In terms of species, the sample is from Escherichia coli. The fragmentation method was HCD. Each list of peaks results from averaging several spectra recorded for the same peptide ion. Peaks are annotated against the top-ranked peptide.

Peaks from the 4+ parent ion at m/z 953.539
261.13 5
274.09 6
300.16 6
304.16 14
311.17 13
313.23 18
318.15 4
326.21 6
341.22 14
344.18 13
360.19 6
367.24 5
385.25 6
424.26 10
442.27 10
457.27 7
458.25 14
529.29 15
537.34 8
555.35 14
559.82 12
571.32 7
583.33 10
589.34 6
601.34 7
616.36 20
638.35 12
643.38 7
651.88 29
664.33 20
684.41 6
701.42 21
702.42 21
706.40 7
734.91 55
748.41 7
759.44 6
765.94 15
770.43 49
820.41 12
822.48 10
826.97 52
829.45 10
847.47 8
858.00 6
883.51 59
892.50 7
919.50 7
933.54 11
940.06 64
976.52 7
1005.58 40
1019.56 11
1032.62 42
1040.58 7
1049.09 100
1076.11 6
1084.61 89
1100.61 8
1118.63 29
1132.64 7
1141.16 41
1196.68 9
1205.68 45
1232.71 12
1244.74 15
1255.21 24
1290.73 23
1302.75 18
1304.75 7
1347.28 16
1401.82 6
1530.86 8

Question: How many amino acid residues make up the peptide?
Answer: It contains 36 residues.

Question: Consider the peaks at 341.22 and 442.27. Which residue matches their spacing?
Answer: With a residue mass of 101.05, threonine (T) matches the gap of 101.05.

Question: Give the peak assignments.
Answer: 304.16 -> y2 +ER, 706.40 -> y12^2, 734.91 -> y13^2 +G, 770.43 -> y14^2 +A, 826.97 -> y15^2 +L, 883.51 -> y16^2 +L, 940.06 -> y17^2 +L, 1005.58 -> y18^2 +M, 1049.09 -> y19^2 +S, 1084.61 -> y20^2 +A, 1141.16 -> y21^2 +L, 1205.68 -> y22^2 +E, 1255.21 -> y23^2 +V, 1290.73 -> y24^2 +A, 1347.28 -> y25^2 +L, 341.22 -> b4, 442.27 -> b5 +T, 555.35 -> b6 +L, 702.42 -> b7 +F, 759.44 -> b8 +G, 1019.56 -> b10 +PY, 1118.63 -> b11 +V, 1302.75 -> b13 +LA, 1401.82 -> b14 +V, 1530.86 -> b15 +E, 1040.58 -> y19-NH3^2, 1076.11 -> y20-NH3^2, 1132.64 -> y21-NH3^2, 1196.68 -> y22-H2O^2, 424.26 -> b5-H2O, 537.34 -> b6-H2O, 684.41 -> b7-H2O, 313.23 -> a4, 261.13 -> internal PY, 300.16 -> internal AVE, 318.15 -> internal GPY, 360.19 -> internal PYV, 385.25 -> internal GITL, 643.38 -> internal PYVLAV

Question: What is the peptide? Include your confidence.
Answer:
  AVGITLFGPYVLAVELASMLLLAGLVVAFHVGREER (confident, 99%)

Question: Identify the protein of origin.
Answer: NADH-quinone oxidoreductase subunit J (nuoJ, P0AFE0), residues 128 to 163.

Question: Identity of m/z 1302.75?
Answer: The ion b13 accounts for m/z 1302.75: the first 13 residues (AVGITLFGPYVLA), charge 1+.